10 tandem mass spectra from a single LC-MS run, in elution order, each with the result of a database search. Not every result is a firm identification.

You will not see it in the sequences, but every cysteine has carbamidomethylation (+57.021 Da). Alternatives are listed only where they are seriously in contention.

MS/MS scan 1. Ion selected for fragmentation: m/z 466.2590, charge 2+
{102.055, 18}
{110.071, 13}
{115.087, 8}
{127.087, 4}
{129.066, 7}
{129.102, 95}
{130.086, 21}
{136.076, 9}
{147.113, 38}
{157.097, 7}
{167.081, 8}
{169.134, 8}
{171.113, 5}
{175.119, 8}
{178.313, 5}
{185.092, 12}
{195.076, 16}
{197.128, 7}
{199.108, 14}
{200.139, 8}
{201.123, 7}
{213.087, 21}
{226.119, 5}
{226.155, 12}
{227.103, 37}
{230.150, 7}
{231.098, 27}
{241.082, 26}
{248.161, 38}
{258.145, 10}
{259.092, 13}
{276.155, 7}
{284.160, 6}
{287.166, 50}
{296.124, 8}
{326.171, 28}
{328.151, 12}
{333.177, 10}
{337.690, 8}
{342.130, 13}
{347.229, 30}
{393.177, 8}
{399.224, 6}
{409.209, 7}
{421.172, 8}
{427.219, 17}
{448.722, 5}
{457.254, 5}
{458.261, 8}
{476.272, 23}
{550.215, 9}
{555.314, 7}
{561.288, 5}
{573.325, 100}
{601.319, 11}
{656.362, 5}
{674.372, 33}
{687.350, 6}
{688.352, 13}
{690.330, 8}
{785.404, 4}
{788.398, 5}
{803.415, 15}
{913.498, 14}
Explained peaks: 129.102 y(1)-H2O; 147.113 y(1); 130.086 y(1)-NH3; 102.055 E immonium; 803.415 y(7); 333.177 y(3); 258.145 y(2)-H2O; 690.330 y(6); 276.155 y(2); 561.288 y(5); 457.254 prec-H2O++; 656.362 b(6); 785.404 b(7)
Ranked matches:
* KLELDGEK, 90%
Calculated mass: 930.5022 Da
Share of listed intensity explained: 24%
Bonds covered: 6 of 7
Organism: Homo sapiens
Another precursor seems to contribute: EETPEVTK (2+, m/z 466.73): 248.161 y(2); 259.092 b(2); 347.229 y(3); 476.272 y(4); 573.325 y(5); 674.372 y(6)

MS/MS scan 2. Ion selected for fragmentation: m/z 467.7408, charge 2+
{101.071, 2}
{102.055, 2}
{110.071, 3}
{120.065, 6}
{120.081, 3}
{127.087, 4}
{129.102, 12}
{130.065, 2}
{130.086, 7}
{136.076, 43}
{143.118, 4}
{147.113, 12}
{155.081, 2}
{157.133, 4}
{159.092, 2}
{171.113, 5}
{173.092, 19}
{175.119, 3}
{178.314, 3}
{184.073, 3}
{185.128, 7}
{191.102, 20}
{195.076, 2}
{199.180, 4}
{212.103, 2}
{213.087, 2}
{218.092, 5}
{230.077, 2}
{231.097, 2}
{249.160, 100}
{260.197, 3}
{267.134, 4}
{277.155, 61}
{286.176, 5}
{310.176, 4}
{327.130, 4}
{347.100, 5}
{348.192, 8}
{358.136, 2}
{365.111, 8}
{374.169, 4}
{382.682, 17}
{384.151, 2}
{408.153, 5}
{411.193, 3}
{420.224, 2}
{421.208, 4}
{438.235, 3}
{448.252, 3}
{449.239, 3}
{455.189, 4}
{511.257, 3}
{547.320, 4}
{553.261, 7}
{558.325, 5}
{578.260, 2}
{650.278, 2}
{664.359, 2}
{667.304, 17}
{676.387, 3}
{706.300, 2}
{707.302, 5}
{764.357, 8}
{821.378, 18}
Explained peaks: 129.102 y(1)-H2O; 147.113 y(1); 130.086 y(1)-NH3; 286.176 y(5)-H2O++; 260.197 y(2); 676.387 y(6); 231.097 a(2); 102.055 a(1)
Ranked matches:
* EESTEVLK, 90%
Calculated mass: 933.4655 Da
Share of listed intensity explained: 9%
Bonds covered: 3 of 7
Organism: Homo sapiens

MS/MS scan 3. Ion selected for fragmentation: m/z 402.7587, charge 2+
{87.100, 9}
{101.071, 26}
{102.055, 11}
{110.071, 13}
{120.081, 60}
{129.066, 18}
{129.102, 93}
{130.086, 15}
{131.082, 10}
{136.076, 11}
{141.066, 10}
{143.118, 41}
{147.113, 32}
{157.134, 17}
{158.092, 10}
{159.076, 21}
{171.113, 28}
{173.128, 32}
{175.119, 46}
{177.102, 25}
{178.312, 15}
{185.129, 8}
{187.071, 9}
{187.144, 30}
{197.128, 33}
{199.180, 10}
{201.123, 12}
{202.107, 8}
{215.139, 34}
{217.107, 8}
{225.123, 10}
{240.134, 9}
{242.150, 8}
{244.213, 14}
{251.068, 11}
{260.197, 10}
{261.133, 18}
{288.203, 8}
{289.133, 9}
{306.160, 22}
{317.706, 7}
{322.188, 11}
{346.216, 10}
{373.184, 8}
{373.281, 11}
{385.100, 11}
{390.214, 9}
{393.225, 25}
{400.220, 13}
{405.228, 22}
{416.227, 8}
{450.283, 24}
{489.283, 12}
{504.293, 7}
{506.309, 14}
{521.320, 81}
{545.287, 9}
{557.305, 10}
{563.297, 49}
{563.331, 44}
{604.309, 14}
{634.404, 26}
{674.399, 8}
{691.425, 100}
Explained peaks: 691.425 y(6); 129.102 y(1)-H2O; 521.320 y(4); 120.081 F immonium; 143.118 a(2); 147.113 y(1); 171.113 b(2); 634.404 y(5); 450.283 y(3); 130.086 y(1)-NH3; 346.216 y(6)++; 674.399 y(6)-NH3; 242.150 internal-GLA; 317.706 y(5)++; 504.293 y(4)-NH3
Ranked matches:
* LGLAFRK, 85%
Calculated mass: 803.5018 Da
Share of listed intensity explained: 40%
Bonds covered: 5 of 6
Organism: Homo sapiens

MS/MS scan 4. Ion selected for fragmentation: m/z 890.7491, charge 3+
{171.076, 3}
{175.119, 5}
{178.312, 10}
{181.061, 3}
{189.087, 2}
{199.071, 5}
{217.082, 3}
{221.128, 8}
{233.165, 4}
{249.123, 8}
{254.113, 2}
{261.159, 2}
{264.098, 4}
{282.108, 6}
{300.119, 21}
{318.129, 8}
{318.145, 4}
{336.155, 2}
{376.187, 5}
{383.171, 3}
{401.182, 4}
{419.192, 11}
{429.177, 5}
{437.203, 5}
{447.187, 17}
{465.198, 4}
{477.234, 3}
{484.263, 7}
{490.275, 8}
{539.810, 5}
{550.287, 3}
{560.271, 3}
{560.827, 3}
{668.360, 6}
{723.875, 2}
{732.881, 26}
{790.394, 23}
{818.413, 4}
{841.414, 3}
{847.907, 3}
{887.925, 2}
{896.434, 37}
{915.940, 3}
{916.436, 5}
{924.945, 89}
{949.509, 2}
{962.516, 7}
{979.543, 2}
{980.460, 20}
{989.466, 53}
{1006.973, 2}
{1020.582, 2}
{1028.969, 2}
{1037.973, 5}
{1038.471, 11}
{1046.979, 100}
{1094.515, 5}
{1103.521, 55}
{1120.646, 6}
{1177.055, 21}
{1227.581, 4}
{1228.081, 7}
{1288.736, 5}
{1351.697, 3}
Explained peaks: 1046.979 y(18)++; 924.945 y(16)++; 1103.521 y(19)++; 989.466 y(17)++; 896.434 y(15)++; 732.881 y(12)++; 790.394 y(13)++; 300.119 b(3)-H2O; 1177.055 y(20)++; 980.460 y(17)-H2O++; 447.187 b(4)-H2O; 1038.471 y(18)-NH3++; 221.128 internal-TF-CO; 249.123 internal-TF; 490.275 y(8)++; 318.129 b(3); 484.263 y(4); 1228.081 y(21)++ isotope; 962.516 y(8)-NH3; 668.360 y(11)++; 376.187 internal-FLD; 916.436 y(16)-NH3++; 539.810 y(9)++; 175.119 y(1); 1037.973 y(18)-H2O++; 437.203 a(4); 199.071 b(2)-H2O; 1094.515 y(19)-H2O++; 318.145 internal-STF-H2O; 465.198 b(4); 233.165 internal-FL-CO; 1227.581 y(21)++; 915.940 y(16)-H2O++; 560.271 b(5)-H2O; 847.907 y(14)++; 217.082 b(2); 477.234 internal-TFLD; 336.155 internal-STF; 261.159 internal-FL; 723.875 y(12)-H2O++; 887.925 y(15)-NH3++; 979.543 y(8); 189.087 a(2)
Ranked matches:
* ESTFLDEGPDDEQEVPLREHATR, 99%
Calculated mass: 2669.2205 Da
Share of listed intensity explained: 88%
Bonds covered: 15 of 22
Organism: Homo sapiens

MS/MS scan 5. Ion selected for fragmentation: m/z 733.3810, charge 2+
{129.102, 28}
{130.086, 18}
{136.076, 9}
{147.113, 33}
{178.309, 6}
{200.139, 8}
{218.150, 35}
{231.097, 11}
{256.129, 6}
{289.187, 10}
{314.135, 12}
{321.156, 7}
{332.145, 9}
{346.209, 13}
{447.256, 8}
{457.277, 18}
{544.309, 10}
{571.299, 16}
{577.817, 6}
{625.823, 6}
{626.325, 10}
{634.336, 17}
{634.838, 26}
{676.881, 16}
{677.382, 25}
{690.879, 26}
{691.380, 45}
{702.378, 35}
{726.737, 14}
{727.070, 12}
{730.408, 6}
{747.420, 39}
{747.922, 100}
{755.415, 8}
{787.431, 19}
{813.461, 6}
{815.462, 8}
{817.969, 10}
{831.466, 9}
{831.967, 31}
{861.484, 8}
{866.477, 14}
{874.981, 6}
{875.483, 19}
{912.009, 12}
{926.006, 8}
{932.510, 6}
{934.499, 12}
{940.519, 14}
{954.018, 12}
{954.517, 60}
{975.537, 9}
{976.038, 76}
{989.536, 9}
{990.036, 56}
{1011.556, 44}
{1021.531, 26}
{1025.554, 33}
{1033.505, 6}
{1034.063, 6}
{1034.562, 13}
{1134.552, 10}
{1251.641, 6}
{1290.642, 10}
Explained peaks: 147.113 y(1); 129.102 y(1)-H2O; 1021.531 y(11); 787.431 y(9); 457.277 y(5); 130.086 y(1)-NH3; 934.499 y(10); 314.135 b(3)-H2O; 231.097 b(2); 544.309 y(6); 332.145 b(3); 730.408 y(8)
Ranked matches:
* TETISFGSVSPGGVK, 90%
Calculated mass: 1464.7460 Da
Share of listed intensity explained: 17%
Bonds covered: 9 of 14
Organism: Homo sapiens
Another precursor seems to contribute: LWRDGRGALQNIIPASTGAAK (3+, m/z 732.41): 218.150 y(2); 289.187 y(3); 346.209 y(4); 447.256 y(5); 571.299 b(4); 702.378 y(8); 815.462 y(9)

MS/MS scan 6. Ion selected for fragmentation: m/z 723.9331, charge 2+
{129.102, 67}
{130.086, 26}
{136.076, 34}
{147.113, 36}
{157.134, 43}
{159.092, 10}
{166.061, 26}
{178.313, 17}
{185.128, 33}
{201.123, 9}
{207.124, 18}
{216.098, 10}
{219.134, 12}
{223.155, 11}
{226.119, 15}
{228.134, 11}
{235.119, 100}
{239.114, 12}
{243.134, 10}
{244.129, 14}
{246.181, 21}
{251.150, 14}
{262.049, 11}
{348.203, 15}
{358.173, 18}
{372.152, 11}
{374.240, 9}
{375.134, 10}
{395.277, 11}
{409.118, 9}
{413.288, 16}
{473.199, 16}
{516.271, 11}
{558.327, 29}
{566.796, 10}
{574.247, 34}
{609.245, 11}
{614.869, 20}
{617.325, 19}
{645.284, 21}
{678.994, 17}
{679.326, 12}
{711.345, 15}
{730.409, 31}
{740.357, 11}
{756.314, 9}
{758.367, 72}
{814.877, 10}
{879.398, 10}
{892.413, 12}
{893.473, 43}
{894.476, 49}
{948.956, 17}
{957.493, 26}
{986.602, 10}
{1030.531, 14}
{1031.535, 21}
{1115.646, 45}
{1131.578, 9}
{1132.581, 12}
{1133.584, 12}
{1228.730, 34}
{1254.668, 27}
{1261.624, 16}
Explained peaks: 1115.646 b(10); 1228.730 b(11); 136.076 Y immonium; 558.327 b(10)++; 614.869 b(11)++; 413.288 b(4); 219.134 y(2); 395.277 b(4)-H2O; 986.602 b(9); 201.123 y(2)-H2O
Ranked matches:
* KGKVPVTYLELLS, 90%
Calculated mass: 1445.8494 Da
Share of listed intensity explained: 16%
Bonds covered: 4 of 12
Organism: Homo sapiens

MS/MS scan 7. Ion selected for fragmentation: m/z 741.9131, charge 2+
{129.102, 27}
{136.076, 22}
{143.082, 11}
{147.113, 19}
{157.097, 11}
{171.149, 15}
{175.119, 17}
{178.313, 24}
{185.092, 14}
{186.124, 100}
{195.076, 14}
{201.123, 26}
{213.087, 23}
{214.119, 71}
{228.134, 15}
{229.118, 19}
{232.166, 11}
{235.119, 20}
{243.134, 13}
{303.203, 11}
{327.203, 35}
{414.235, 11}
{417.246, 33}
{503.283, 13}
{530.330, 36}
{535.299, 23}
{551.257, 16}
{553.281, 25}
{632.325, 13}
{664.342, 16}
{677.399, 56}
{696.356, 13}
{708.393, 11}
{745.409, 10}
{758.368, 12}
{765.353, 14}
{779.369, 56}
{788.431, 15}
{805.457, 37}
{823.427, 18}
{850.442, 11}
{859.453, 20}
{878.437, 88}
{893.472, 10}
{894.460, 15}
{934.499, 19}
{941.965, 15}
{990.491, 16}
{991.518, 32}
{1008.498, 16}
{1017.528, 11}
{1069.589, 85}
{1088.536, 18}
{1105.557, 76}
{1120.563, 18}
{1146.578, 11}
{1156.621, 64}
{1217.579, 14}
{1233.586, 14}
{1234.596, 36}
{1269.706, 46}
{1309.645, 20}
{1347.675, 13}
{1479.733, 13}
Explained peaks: 186.124 a(2); 1069.589 y(9); 214.119 b(2); 1156.621 y(10); 1269.706 y(11); 327.203 b(3); 129.102 y(1)-H2O; 535.299 y(9)++; 859.453 y(7); 147.113 y(1); 632.325 y(5); 503.283 y(4); 696.356 internal-PLNLEE; 414.235 b(4); 745.409 y(6)
Ranked matches:
* NVLSPLNLEEVQK, 99%
Calculated mass: 1481.8090 Da
Share of listed intensity explained: 34%
Bonds covered: 8 of 12
Organism: Homo sapiens

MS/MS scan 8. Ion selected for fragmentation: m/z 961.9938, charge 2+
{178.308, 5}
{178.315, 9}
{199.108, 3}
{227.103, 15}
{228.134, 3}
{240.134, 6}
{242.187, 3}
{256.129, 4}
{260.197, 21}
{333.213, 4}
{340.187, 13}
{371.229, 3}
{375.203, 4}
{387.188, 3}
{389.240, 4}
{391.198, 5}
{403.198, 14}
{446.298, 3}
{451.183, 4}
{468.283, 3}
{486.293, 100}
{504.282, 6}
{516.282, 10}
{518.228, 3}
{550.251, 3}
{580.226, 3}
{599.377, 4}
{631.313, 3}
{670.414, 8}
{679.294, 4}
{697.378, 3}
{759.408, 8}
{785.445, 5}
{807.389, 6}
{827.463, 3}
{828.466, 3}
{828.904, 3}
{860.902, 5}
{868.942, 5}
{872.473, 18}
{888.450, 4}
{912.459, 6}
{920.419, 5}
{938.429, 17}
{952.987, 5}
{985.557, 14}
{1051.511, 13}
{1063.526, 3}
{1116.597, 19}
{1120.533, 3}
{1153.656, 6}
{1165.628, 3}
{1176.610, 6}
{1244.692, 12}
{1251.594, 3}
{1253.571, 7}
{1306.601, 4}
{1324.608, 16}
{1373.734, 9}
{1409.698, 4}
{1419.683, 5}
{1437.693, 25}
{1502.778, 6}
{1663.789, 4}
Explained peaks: 486.293 y(4); 1437.693 b(13); 260.197 y(2); 1116.597 y(10); 872.473 y(8); 938.429 b(8); 1324.608 b(12); 227.103 internal-PE; 985.557 y(9); 403.198 b(4)-H2O; 1051.511 b(9); 340.187 internal-IPE; 1244.692 y(11); 1373.734 y(12); 670.414 y(6); 1253.571 b(11); 912.459 y(16)++; 807.389 b(7); 1502.778 y(13); 868.942 y(15)++; 1419.683 b(13)-H2O; 920.419 b(8)-H2O; 785.445 y(7); 952.987 prec-H2O++; 599.377 y(5); 451.183 internal-SSFE; 679.294 b(6); 256.129 b(3)-H2O; 1306.601 b(12)-H2O; 1409.698 a(13); 1663.789 b(15); 389.240 y(3); 1120.533 b(10)-H2O; 468.283 y(4)-H2O; 550.251 b(5); 199.108 internal-PE-CO; 387.188 internal-EEK; 371.229 y(3)-H2O; 242.187 y(2)-H2O; 518.228 internal-EEKM
Ranked matches:
* VSSFEEKMISDAIPELK, 99%
Calculated mass: 1921.9707 Da
Share of listed intensity explained: 79%
Bonds covered: 14 of 16
Organism: Homo sapiens

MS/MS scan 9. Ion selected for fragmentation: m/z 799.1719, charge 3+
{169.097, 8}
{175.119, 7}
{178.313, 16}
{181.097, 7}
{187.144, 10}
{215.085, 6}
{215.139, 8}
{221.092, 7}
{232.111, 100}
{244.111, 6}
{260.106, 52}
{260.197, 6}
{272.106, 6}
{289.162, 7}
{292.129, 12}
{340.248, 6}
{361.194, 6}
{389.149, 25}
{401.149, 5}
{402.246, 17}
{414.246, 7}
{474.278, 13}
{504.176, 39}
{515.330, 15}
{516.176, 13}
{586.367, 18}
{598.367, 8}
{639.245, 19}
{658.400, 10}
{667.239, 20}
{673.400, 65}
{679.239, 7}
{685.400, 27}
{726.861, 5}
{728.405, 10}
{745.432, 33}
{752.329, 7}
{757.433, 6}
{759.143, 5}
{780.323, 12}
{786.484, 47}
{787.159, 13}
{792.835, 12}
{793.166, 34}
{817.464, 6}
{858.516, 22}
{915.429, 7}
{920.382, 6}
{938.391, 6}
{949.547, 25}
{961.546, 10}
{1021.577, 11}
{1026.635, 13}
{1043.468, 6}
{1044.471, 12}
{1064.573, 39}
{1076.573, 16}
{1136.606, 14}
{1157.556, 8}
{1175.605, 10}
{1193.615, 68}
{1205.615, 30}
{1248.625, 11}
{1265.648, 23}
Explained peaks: no assignments
Ranked matches: not identified

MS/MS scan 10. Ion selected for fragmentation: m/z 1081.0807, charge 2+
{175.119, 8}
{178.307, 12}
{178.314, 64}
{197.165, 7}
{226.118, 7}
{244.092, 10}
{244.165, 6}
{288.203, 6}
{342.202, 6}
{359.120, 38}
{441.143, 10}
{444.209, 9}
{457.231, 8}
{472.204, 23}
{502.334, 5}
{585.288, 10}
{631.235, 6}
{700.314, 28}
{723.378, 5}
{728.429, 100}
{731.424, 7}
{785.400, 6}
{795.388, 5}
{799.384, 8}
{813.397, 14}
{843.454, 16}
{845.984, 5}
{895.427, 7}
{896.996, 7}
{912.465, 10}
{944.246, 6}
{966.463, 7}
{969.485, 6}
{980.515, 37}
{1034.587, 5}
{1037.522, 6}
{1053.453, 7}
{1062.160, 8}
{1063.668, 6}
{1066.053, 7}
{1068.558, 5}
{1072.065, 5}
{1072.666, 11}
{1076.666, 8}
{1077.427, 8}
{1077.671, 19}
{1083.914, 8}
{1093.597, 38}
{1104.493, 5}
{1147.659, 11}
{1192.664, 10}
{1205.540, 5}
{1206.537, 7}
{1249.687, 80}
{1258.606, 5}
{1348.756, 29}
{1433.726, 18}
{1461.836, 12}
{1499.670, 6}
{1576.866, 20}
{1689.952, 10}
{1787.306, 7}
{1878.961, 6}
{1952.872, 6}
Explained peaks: 728.429 y(6); 1249.687 y(11); 359.120 b(3); 1093.597 y(9); 980.515 y(8); 1348.756 y(12); 700.314 b(6); 472.204 b(4); 1576.866 y(14); 1433.726 b(13); 843.454 y(7); 813.397 b(7); 1461.836 y(13); 912.465 b(8); 585.288 b(5); 244.092 b(2); 1192.664 y(10); 1689.952 y(15); 444.209 a(4); 175.119 y(1); 457.231 internal-DILD; 731.424 y(13)++; 288.203 y(2); 969.485 b(9); 785.400 a(7); 342.202 internal-DIL; 795.388 b(7)-H2O; 502.334 y(4); 1072.065 prec-H2O++; 1068.558 b(10)
Ranked matches:
* DQDILDLVGVLHDPETLLR, 99%
Calculated mass: 2160.1426 Da
Share of listed intensity explained: 65%
Bonds covered: 15 of 18
Organism: Homo sapiens

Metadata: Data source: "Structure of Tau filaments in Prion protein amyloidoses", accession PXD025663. Sample species: Homo sapiens. The sample: material: frontal cortex; clinical group: Alzheimer disease; extract: sarkosyl-insoluble Tau fraction. Protease used: trypsin. Measured on Orbitrap Fusion Lumos (HCD).